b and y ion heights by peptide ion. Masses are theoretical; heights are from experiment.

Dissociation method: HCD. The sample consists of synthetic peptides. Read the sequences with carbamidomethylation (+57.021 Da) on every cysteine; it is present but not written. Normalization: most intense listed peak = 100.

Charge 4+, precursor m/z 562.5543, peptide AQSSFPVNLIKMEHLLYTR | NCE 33
• 175.119: 7.0 [y1]
• 200.103: 52.0 [b2]
• 276.167: 6.0 [y2]
• 287.135: 5.0 [b3]
• 311.171: 25.0 [y7^3]
• 401.732: 8.0 [y6^2]
• 439.230: 23.0 [y3]
• 466.253: 2.0 [y7^2]
• 510.954: 6.0 [y12^3]
• 531.774: 14.0 [y8^2]
• 543.976: 4.0 [y13^3]
• 552.314: 48.0 [y4]
• 576.327: 96.0 [y14^3]
• 595.821: 32.0 [y9^2]
• 625.350: 22.0 [y15^3]
• 652.363: 28.0 [y10^2]
• 654.361: 1.0 [y16^3]
• 665.398: 27.0 [y5]
• 683.371: 1.0 [y17^3]
• 708.905: 15.0 [y11^2]
• 765.927: 63.0 [y12^2]
• 802.457: 20.0 [y6]
• 815.461: 26.0 [y13^2]
• 863.987: 100.0 [y14^2]
• 931.500: 16.0 [y7]
• 937.521: 11.0 [y15^2]
• 1062.540: 31.0 [y8]
• 1190.635: 29.0 [y9]
• 1303.719: 10.0 [y10]
• 1416.803: 1.0 [y11]
• 1530.846: 1.0 [y12]

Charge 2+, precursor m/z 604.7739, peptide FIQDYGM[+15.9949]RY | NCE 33
• 182.081: 12.0 [y1]
• 261.160: 28.9 [b2]
• 338.182: 9.6 [y2]
• 353.155: 7.2 [y5^2]
• 389.218: 4.8 [b3]
• 474.698: 3.6 [y7^2]
• 485.218: 4.8 [y3]
• 504.245: 4.8 [b4]
• 531.240: 2.4 [y8^2]
• 542.239: 43.4 [y4]
• 705.302: 50.6 [y5]
• 820.329: 56.6 [y6]
• 948.388: 100.0 [y7]
• 1061.472: 6.0 [y8]

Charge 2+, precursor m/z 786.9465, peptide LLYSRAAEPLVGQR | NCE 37
• 175.119: 54.0 [y1]
• 227.175: 36.0 [b2]
• 303.178: 5.0 [y2]
• 360.199: 17.0 [y3]
• 390.239: 5.0 [b3]
• 452.748: 4.0 [b8^2]
• 459.267: 8.0 [y4]
• 501.274: 8.0 [b9^2]
• 548.815: 4.0 [y10^2]
• 572.352: 3.0 [y5]
• 592.331: 6.0 [y11^2]
• 633.372: 14.0 [b5]
• 669.404: 100.0 [y6]
• 673.862: 9.0 [y12^2]
• 704.409: 4.0 [b6]
• 730.404: 3.0 [y13^2]
• 775.446: 7.0 [b7]
• 798.447: 16.0 [y7]
• 869.484: 34.0 [y8]
• 904.489: 74.0 [b8]
• 940.521: 50.0 [y9]
• 1001.541: 4.0 [b9]
• 1114.625: 29.0 [b10]
• 1213.694: 14.0 [b11]
• 1270.715: 11.0 [b12]
• 1398.774: 10.0 [b13]

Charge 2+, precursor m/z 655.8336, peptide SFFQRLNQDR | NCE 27
• 175.119: 100.0 [y1]
• 235.108: 18.0 [b2]
• 290.146: 5.0 [y2]
• 382.176: 4.0 [b3]
• 401.220: 2.0 [y6^2]
• 418.204: 5.0 [y3]
• 465.249: 3.0 [y7^2]
• 510.235: 3.0 [b4]
• 532.247: 10.0 [y4]
• 538.783: 6.0 [y8^2]
• 568.778: 2.0 [b9^2]
• 612.318: 2.0 [y9^2]
• 645.331: 18.0 [y5]
• 666.336: 12.0 [b5]
• 779.420: 4.0 [b6]
• 893.463: 5.0 [b7]
• 1021.521: 5.0 [b8]
• 1136.548: 77.0 [b9]

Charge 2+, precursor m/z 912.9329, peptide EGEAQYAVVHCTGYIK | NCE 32
• 147.113: 28.0 [y1]
• 187.071: 24.0 [b2]
• 260.197: 25.0 [y2]
• 316.114: 46.0 [b3]
• 387.151: 17.0 [b4]
• 423.260: 10.0 [y3]
• 480.282: 13.0 [y4]
• 515.210: 12.0 [b5]
• 581.329: 24.0 [y5]
• 678.273: 9.0 [b6]
• 741.360: 56.0 [y6]
• 749.310: 11.0 [b7]
• 755.380: 9.0 [y13^2]
• 848.378: 15.0 [b8]
• 878.419: 100.0 [y7]
• 977.487: 86.0 [y8]
• 1076.556: 58.0 [y9]
• 1147.593: 86.0 [y10]
• 1310.656: 70.0 [y11]
• 1438.715: 14.0 [y12]
• 1509.752: 8.0 [y13]
• 1565.669: 12.0 [b14]

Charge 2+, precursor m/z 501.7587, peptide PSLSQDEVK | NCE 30
• 147.113: 20.0 [y1]
• 185.092: 37.0 [b2]
• 246.181: 20.0 [y2]
• 298.176: 5.0 [b3]
• 375.224: 6.0 [y3]
• 385.208: 4.0 [b4]
• 490.251: 7.0 [y4]
• 513.267: 1.0 [b5]
• 618.309: 7.0 [y5]
• 628.294: 8.0 [b6]
• 705.341: 52.0 [y6]
• 757.336: 9.0 [b7]
• 818.425: 60.0 [y7]
• 856.405: 3.0 [b8]
• 905.457: 100.0 [y8]

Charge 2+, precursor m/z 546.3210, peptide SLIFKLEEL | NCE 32
• 132.102: 28.0 [y1]
• 201.123: 85.0 [b2]
• 261.145: 5.0 [y2]
• 314.207: 18.0 [b3]
• 390.187: 3.0 [y3]
• 461.276: 4.0 [b4]
• 503.271: 6.0 [y4]
• 631.366: 65.0 [y5]
• 702.455: 6.0 [b6]
• 778.435: 100.0 [y6]
• 831.497: 12.0 [b7]
• 891.519: 65.0 [y7]
• 960.540: 8.0 [b8]

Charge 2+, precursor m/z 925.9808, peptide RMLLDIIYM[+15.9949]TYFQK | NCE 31
• 147.113: 38.7 [y1]
• 275.171: 48.4 [y2]
• 422.240: 70.9 [y3]
• 428.260: 9.7 [b7^2]
• 509.791: 19.4 [b8^2]
• 514.317: 16.1 [b4]
• 583.309: 24.7 [b9^2]
• 585.303: 21.5 [y4]
• 629.344: 97.9 [b5]
• 633.833: 10.8 [b10^2]
• 686.351: 26.9 [y5]
• 742.428: 44.1 [b6]
• 833.386: 10.8 [y6]
• 855.512: 100.0 [b7]
• 996.450: 14.0 [y7]
• 1018.575: 36.5 [b8]
• 1109.534: 10.8 [y8]
• 1165.611: 9.7 [b9]
• 1222.618: 16.1 [y9]
• 1266.658: 22.6 [b10]
• 1429.722: 30.1 [b11]
• 1576.790: 24.7 [b12]
• 1704.849: 9.7 [b13]

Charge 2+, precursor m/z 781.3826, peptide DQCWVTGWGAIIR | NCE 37
• 175.119: 26.0 [y1]
• 244.093: 50.0 [b2]
• 288.203: 10.0 [y2]
• 401.287: 8.0 [y3]
• 404.123: 41.0 [b3]
• 472.324: 3.0 [y4]
• 529.346: 32.0 [y5]
• 590.203: 2.0 [b4]
• 715.425: 8.0 [y6]
• 772.446: 41.0 [y7]
• 873.494: 100.0 [y8]
• 972.562: 57.0 [y9]
• 1158.642: 36.0 [y10]
• 1318.672: 19.0 [y11]

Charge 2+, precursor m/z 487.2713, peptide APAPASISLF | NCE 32
• 166.086: 100.0 [y1]
• 169.097: 10.0 [b2]
• 240.134: 5.0 [b3]
• 279.170: 10.0 [y2]
• 337.187: 10.0 [b4]
• 408.224: 5.0 [b5]
• 495.256: 12.0 [b6]
• 608.340: 9.0 [b7]
• 695.372: 17.0 [b8]
• 808.456: 7.0 [b9]

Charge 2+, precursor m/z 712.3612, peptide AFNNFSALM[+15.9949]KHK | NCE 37
• 147.113: 34.0 [y1]
• 219.113: 87.0 [b2]
• 284.172: 100.0 [y2]
• 333.156: 28.0 [b3]
• 412.267: 47.0 [y3]
• 447.199: 17.0 [b4]
• 489.266: 8.0 [y8^2]
• 546.287: 6.0 [y9^2]
• 559.302: 19.0 [y4]
• 594.267: 11.0 [b5]
• 672.386: 22.0 [y5]
• 676.843: 5.0 [y11^2]
• 743.423: 27.0 [y6]
• 830.455: 65.0 [y7]
• 977.524: 34.0 [y8]
• 1091.567: 13.0 [y9]
• 1205.609: 7.0 [y10]

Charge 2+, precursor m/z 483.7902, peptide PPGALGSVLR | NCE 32
• 175.119: 13.0 [y1]
• 195.113: 4.0 [b2]
• 252.134: 2.0 [b3]
• 288.203: 2.0 [y2]
• 323.171: 6.0 [b4]
• 387.271: 1.0 [y3]
• 435.264: 100.0 [y9^2]
• 436.255: 3.0 [b5]
• 474.303: 5.0 [y4]
• 531.325: 42.0 [y5]
• 644.409: 22.0 [y6]
• 679.377: 5.0 [b8]
• 715.446: 16.0 [y7]
• 772.468: 56.0 [y8]
• 792.461: 3.0 [b9]
• 869.520: 69.0 [y9]

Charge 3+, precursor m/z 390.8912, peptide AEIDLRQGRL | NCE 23
• 201.087: 14.0 [b2]
• 315.196: 4.0 [y5^2]
• 371.738: 38.0 [y6^2]
• 429.251: 27.0 [y7^2]
• 485.793: 100.0 [y8^2]
• 550.315: 38.0 [y9^2]

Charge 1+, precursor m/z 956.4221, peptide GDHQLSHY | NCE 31
• 310.115: 40.0 [b3]
• 319.140: 38.0 [y2]
• 438.173: 100.0 [b4]
• 519.256: 28.0 [y4]
• 551.257: 66.0 [b5]
• 638.289: 51.0 [b6]
• 647.315: 15.0 [y5]
• 775.348: 38.0 [b7]
• 784.374: 48.0 [y6]